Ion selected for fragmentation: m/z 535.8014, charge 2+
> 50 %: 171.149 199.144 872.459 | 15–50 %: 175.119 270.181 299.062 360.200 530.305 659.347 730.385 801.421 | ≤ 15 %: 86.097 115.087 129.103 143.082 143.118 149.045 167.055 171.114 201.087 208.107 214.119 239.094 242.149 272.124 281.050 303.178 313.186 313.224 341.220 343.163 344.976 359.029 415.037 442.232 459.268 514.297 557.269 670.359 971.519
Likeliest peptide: VVAAAEAVGGAR
Confidence in the match: 99%
Modifications: none | Chemical formula: C45H79N15O15 | Precursor mass error: +0.2 ppm | Bond coverage: 10 of 11 | Protein: Acyl-CoA dehydrogenase (FRAAL3976, Q0RIP9) | Taxon: Frankia alni | Measured neutral mass: 1069.588 Da | Residues the ladder does not order: G10-A11
Interpreted peaks: AA-CO internal 115.087 | AA internal 143.082 | VA-CO internal 143.118 | VA internal 171.114 | a2 171.149 | y1 175.119 | b2 199.144 | AE internal 201.087 | AAA internal 214.119 | VAA internal 242.149 | b3 270.181 | AAE internal 272.124 | y3 303.178 | VAAA internal 313.186 | a4 313.224 | b4 341.220 | AAAE internal 343.163 | y4 360.200 | y5 459.268 | y6 530.305 | y7 659.347 | y8 730.385 | y9 801.421 | y10 872.459 | y11 971.519

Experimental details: Species of origin: Frankia alni ACN14a. Sample conditions: strain: ACN14a. The protease here was trypsin. Instrument | Q Exactive.